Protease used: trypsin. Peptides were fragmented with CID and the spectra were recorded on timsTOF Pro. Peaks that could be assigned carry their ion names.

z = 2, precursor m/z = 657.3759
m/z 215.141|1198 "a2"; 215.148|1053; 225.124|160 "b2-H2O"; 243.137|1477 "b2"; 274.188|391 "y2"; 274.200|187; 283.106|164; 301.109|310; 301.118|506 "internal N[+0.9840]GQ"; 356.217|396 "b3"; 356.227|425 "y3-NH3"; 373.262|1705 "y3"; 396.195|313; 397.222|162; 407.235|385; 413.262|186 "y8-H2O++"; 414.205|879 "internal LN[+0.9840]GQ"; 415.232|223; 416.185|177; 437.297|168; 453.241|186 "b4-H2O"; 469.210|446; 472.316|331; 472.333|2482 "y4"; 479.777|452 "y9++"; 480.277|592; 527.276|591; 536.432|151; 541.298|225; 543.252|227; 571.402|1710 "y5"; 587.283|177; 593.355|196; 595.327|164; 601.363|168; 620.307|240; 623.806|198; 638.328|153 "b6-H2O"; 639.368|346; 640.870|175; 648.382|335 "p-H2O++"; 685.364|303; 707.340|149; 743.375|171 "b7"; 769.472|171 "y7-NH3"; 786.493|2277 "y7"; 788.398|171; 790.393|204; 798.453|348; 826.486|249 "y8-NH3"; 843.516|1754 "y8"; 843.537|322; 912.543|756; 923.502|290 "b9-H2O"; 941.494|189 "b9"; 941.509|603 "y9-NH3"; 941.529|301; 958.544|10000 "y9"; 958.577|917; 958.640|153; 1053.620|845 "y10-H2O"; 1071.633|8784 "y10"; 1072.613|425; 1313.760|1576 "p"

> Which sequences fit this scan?
ELLN[+0.9840]GQSVVVVR
Estimated confidence: confident

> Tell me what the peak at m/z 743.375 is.
It is b7 at m/z 743.375: the first 7 residues (ELLNGQS), charge 1+.

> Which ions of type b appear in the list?
b2, b3, b7 and b9.